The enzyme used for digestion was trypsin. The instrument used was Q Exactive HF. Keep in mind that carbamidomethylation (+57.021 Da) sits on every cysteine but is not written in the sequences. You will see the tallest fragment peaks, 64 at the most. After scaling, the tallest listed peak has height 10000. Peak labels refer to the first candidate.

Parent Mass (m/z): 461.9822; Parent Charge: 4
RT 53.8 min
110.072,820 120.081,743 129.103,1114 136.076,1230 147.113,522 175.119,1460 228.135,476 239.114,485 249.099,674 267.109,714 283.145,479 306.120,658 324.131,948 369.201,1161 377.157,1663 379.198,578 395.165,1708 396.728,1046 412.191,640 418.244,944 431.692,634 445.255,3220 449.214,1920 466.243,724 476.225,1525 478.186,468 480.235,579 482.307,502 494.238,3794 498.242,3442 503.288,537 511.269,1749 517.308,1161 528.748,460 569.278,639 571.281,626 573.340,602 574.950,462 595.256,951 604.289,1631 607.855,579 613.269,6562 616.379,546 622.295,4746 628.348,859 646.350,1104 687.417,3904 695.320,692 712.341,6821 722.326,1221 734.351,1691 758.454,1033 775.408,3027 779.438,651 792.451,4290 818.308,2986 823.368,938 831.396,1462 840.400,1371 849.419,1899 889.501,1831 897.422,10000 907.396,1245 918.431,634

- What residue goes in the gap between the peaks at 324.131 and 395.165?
  The observed gap, 71.034, agrees with the residue mass of alanine (A), 71.037.

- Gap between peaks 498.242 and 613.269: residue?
  Gap 115.027: aspartate (D), residue mass 115.027.

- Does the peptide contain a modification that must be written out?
  Modifications to report: none.

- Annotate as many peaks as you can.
  y_1 at 175.119, y_3 at 369.201, y_4 at 498.242, y_5 at 613.269, y_6 at 712.341, y_7 at 840.400, y_8 at 897.422, y_8^2 at 449.214, b_2 at 267.109, b_3 at 324.131, b_4 at 395.165, b_5 at 494.238, b_6 at 622.295, b_8 at 849.419, y_4-18 at 480.235, y_5-18 at 595.256, y_6-17 at 695.320, y_7-17 at 823.368, y_7-17^2 at 412.191, b_2-18 at 249.099, b_3-18 at 306.120, b_4-18 at 377.157, b_5-18 at 476.225, b_6-18 at 604.289, b_9-17^2 at 466.243, a_2 at 239.114, int VQ at 228.135, immonium H at 110.072

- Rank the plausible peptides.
  EHGAVQINVGQVDEHGR, 99%

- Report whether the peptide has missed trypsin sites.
  No missed sites.

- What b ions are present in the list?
  b2, b3, b4, b5, b6 and b8.

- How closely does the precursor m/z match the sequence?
  The m/z calculates to 461.9804, so the error is +3.9 ppm.